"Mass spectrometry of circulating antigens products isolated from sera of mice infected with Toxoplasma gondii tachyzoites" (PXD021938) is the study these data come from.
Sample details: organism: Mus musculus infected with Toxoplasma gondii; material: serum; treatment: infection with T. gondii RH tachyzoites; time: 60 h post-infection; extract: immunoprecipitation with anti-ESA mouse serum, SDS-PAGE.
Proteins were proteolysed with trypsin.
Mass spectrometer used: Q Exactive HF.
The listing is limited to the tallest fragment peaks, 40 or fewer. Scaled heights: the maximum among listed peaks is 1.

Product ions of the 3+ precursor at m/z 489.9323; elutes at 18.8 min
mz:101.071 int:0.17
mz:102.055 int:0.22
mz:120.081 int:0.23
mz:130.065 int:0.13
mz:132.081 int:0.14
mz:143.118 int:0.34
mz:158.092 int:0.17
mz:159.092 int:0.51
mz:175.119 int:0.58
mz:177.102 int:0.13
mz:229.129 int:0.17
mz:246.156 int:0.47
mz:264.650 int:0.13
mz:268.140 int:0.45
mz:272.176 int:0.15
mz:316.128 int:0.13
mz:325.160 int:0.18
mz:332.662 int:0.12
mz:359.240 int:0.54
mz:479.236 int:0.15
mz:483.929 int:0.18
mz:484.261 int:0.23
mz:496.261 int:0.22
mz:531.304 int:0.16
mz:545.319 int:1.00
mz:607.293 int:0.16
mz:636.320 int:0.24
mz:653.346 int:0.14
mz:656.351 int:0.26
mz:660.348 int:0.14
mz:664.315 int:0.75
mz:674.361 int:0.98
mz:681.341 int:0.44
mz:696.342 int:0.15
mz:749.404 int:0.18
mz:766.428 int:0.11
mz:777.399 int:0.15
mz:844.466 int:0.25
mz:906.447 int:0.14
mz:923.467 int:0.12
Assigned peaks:
- y1+, 175.119
- y2+, 246.156
- y3+, 359.240
- y4+, 545.319
- y5+, 674.361
- y7+, 844.466
- b4+, 496.261
- b6+, 681.341
- b8+, 923.467
- y2-NH3+, 229.129
- y4-NH3++, 264.650
- y5-H2O+, 656.351
- b2-NH3+, 325.160
- b4-NH3+, 479.236
- b5-NH3+, 607.293
- b6-NH3+, 664.315
- b6-NH3++, 332.662
- b7-NH3+, 777.399
- b8-NH3+, 906.447
- a1+, 158.092
- a6+, 653.346
- precursor-H2O+++, 483.929
- internal EW, 316.128
- immonium Q, 101.071
- immonium E, 102.055
- immonium W, 159.092
- precursor-H2O+++ isotope, 484.261
Rank 1: (cam)-QRPGQGLEWIAR
Estimated probability: 50%